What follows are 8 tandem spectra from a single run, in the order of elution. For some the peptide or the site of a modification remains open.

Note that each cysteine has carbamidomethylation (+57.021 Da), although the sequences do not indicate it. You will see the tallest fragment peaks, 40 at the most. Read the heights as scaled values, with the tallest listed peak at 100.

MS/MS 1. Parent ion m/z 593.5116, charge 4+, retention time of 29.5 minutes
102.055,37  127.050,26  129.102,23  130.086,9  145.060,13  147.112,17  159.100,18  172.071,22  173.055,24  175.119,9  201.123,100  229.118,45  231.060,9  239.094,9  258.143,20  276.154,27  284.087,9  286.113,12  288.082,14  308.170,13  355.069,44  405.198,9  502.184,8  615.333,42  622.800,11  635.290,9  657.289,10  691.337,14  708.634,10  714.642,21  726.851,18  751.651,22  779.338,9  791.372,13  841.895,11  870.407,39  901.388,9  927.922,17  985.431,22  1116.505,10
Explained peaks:
| m/z | ion |
|---|---|
| 147.112 | y1 |
| 276.154 | y2 |
| 405.198 | y3 |
| 615.333 | y5 |
| 308.170 | y5++ |
| 1116.505 | y9 |
| 622.800 | y10++ |
| 691.337 | y11++ |
| 726.851 | y12++ |
| 791.372 | y13++ |
| 841.895 | y14++ |
| 870.407 | y15++ |
| 927.922 | y16++ |
| 985.431 | y17++ |
| 657.289 | y17+++ |
| 714.642 | y19+++ |
| 229.118 | b2 |
| 129.102 | y1-H2O |
| 130.086 | y1-NH3 |
| 201.123 | a2 |
| 258.143 | a3 |
| 145.060 | internal GD-CO |
| 173.055 | internal GD |
| 231.060 | internal DD |
| 288.082 | internal GDD |
| 102.055 | immonium E |
Proposed sequence: VEGDDDGTEAHKNEEEPLEEK selected as M+1, 99%
Calculated mass: 2369.0143 Da | Bond coverage: 14 of 20 | Residues whose order the peaks leave open: V1-E2, G3-D4, N13-E16, P17-L18

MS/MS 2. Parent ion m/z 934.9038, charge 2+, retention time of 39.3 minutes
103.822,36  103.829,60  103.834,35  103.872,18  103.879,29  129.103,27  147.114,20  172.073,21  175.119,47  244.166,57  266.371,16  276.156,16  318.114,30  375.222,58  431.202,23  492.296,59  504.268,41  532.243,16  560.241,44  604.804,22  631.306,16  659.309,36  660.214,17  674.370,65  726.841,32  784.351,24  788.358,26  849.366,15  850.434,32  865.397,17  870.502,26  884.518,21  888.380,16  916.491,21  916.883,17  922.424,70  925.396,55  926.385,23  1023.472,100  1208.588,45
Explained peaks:
| m/z | ion |
|---|---|
| 175.119 | y1 |
| 492.296 | y4 |
| 865.397 | y7 |
| 922.424 | y8 |
| 1023.472 | y9 |
| 1208.588 | y11 |
| 604.804 | y11++ |
| 726.841 | y13++ |
| 784.351 | y14++ |
| 172.073 | b2 |
| 660.214 | b6 |
| 925.396 | precursor-H2O++ |
Proposed sequence: GNEDEDGKTGEEDFAVR selected as M+1, 99%
Calculated mass: 1866.7868 Da | Bond coverage: 9 of 16 | Residues whose order the peaks leave open: G1-N2, E5-D6, G7-K8, E11-D13, F14-V16

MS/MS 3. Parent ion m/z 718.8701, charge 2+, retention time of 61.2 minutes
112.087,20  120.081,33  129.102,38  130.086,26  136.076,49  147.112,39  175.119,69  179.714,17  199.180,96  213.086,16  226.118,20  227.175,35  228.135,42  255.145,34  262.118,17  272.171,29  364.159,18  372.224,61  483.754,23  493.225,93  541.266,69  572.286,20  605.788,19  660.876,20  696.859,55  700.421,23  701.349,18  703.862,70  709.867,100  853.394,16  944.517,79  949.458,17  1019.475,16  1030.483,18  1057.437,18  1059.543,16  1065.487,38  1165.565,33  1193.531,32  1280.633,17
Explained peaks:
| m/z | ion |
|---|---|
| 175.119 | y1 |
| 272.171 | y2 |
| 944.517 | y9 |
| 1059.543 | y10 |
| 605.788 | y11++ |
| 227.175 | b2 |
| 493.225 | b4 |
| 1165.565 | b11 |
| 255.145 | y2-NH3 |
| 1193.531 | y11-NH3 |
| 199.180 | a2 |
| 709.867 | precursor-H2O++ |
| 228.135 | internal NI |
| 112.087 | immonium R-NH3 |
Proposed sequence: LIEDASNITVSPR with a sodium ion in place of a proton (+21.982 Da); the site is not settled, 40%

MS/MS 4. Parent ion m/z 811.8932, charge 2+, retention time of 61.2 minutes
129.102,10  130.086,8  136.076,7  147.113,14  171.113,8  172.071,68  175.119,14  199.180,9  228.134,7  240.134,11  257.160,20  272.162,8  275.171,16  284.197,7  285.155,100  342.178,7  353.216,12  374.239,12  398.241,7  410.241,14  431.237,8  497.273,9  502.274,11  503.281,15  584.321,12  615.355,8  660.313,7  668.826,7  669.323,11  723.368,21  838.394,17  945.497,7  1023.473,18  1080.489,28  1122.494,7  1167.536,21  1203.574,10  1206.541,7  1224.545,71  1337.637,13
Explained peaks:
| m/z | ion |
|---|---|
| 147.113 | y1 |
| 275.171 | y3 |
| 374.239 | y4 |
| 503.281 | y5 |
| 723.368 | y7 |
| 838.394 | y8 |
| 1023.473 | y11 |
| 1080.489 | y12 |
| 1167.536 | y13 |
| 1224.545 | y14 |
| 1337.637 | y15 |
| 669.323 | y15++ |
| 172.071 | b2 |
| 285.155 | b3 |
| 398.241 | b4 |
| 129.102 | y1-H2O |
| 130.086 | y1-NH3 |
| 1206.541 | y14-H2O |
| 660.313 | y15-H2O++ |
| 257.160 | a3 |
| 171.113 | internal LG |
| 228.134 | internal NL |
| 284.197 | internal LLG |
| 136.076 | immonium Y |
Proposed sequence: GNLLGSGGGADGYEVGAK selected as M+1, 90%
Calculated mass: 1620.7744 Da | Bond coverage: 12 of 17 | Residues whose order the peaks leave open: G1-N2, G8-A10, G12-Y13, G16-A17

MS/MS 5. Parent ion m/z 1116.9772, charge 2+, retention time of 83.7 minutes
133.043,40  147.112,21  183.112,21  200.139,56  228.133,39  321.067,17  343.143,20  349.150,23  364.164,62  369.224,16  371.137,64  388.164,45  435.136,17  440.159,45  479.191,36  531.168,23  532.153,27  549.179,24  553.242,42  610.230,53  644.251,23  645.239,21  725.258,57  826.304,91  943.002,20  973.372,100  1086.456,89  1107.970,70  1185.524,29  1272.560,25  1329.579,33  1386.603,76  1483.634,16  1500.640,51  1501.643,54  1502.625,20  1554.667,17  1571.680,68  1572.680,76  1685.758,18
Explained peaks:
| m/z | ion |
|---|---|
| 147.112 | y1 |
| 364.164 | y3 |
| 479.191 | y4 |
| 610.230 | y5 |
| 725.258 | y6 |
| 826.304 | y7 |
| 973.372 | y8 |
| 1086.456 | y9 |
| 1185.524 | y10 |
| 1272.560 | y11 |
| 1329.579 | y12 |
| 1386.603 | y13 |
| 1500.640 | y14 |
| 1571.680 | y15 |
| 549.179 | b4 |
| 371.137 | b3-H2O |
| 531.168 | b4-H2O |
| 532.153 | b4-NH3 |
| 644.251 | b5-H2O |
| 645.239 | b5-NH3 |
| 1107.970 | precursor-H2O++ |
| 321.067 | internal CC |
| 133.043 | immonium C(cam) |
| 1501.643 | y14 13C |
| 1572.680 | y15 13C |
Proposed sequence: Q(deam)VCCIANGGSVLFTDMDGCK, 75%

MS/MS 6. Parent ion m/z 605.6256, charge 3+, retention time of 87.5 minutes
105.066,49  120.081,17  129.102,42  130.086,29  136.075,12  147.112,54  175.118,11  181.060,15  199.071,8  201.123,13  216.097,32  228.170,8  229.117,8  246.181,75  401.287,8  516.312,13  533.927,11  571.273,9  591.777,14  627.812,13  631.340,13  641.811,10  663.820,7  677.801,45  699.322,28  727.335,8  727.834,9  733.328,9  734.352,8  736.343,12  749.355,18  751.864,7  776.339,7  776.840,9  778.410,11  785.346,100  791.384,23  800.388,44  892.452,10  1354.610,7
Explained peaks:
| m/z | ion |
|---|---|
| 147.112 | y1 |
| 246.181 | y2 |
| 751.864 | y13++ |
| 800.388 | y14++ |
| 533.927 | y14+++ |
| 216.097 | b2 |
| 129.102 | y1-H2O |
| 130.086 | y1-NH3 |
| 228.170 | y2-H2O |
| 791.384 | y14-H2O++ |
| 199.071 | b2-NH3 |
| 120.081 | immonium F |
| 136.075 | immonium Y |
Proposed sequence: SQPFGQIPYIIDGDVK and a calcium ion in place of two protons (+37.947 Da), position not fixed by the fragments, 40%

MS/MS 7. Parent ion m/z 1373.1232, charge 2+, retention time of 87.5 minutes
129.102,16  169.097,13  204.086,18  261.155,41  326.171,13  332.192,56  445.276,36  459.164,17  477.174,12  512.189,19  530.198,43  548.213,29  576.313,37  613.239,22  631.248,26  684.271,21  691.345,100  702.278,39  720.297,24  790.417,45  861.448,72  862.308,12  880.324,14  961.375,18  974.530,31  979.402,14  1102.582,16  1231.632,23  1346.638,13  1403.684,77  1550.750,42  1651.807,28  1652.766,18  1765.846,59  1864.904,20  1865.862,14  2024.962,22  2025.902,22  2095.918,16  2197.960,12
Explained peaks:
| m/z | ion |
|---|---|
| 261.155 | y2 |
| 332.192 | y3 |
| 445.276 | y4 |
| 576.313 | y5 |
| 691.345 | y6 |
| 790.417 | y7 |
| 861.448 | y8 |
| 974.530 | y9 |
| 1102.582 | y10 |
| 1231.632 | y11 |
| 1403.684 | y13 |
| 1550.750 | y14 |
| 1651.807 | y15 |
| 1765.846 | y16 |
| 1864.904 | y17 |
| 2024.962 | y18 |
| 477.174 | b5 |
| 548.213 | b6 |
| 720.297 | b8 |
| 880.324 | b9 |
| 979.402 | b10 |
| 129.102 | y1-H2O |
| 459.164 | b5-H2O |
| 530.198 | b6-H2O |
| 631.248 | b7-H2O |
| 702.278 | b8-H2O |
| 862.308 | b9-H2O |
| 961.375 | b10-H2O |
Proposed sequence: TASCGATACVNTFGDEQLAVDMLANK selected as M+1, 99%
Calculated mass: 2743.2252 Da | Bond coverage: 18 of 25 | Source protein: Sedoheptulose-1,7-bisphosphatase, chloroplastic (AXG93_868s1570, A0A176VK27) | Residues whose order the peaks leave open: T1-G5, T7-A8, G14-D15, N25-K26

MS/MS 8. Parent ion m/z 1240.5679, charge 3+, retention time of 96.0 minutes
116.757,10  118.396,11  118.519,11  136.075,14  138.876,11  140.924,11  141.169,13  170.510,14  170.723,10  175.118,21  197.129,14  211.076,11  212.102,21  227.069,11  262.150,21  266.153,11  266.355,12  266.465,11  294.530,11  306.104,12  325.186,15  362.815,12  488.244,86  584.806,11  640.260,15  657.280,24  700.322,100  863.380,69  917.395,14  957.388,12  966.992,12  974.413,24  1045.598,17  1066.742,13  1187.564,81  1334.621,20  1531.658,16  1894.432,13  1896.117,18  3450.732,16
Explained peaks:
| m/z | ion |
|---|---|
| 175.118 | y1 |
| 262.150 | y2 |
| 488.244 | y4 |
| 700.322 | y6 |
| 863.380 | y7 |
| 1187.564 | y10 |
| 1334.621 | y11 |
| 657.280 | b6 |
| 917.395 | b8 |
| 974.413 | b9 |
| 640.260 | b6-NH3 |
| 957.388 | b9-NH3 |
| 212.102 | internal NP |
| 325.186 | internal PNI |
| 136.075 | immonium Y |
Proposed sequence: LDANENPYGPPPEVMEALGNM(ox)QFPNIYPDPESR selected as M+2, 55%; or LDANENPYGPPPEVM(ox)EALGNMQFPNIYPDPESR selected as M+2, 30%
The fragments leave the site open.

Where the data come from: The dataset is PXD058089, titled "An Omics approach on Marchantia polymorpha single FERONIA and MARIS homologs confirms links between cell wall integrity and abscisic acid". Sample from Marchantia polymorpha. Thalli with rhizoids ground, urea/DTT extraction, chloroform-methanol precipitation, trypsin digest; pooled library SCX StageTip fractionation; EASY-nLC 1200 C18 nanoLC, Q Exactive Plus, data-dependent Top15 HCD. Digestion protease: trypsin. Fragmentation: HCD; instrument: Q Exactive Plus.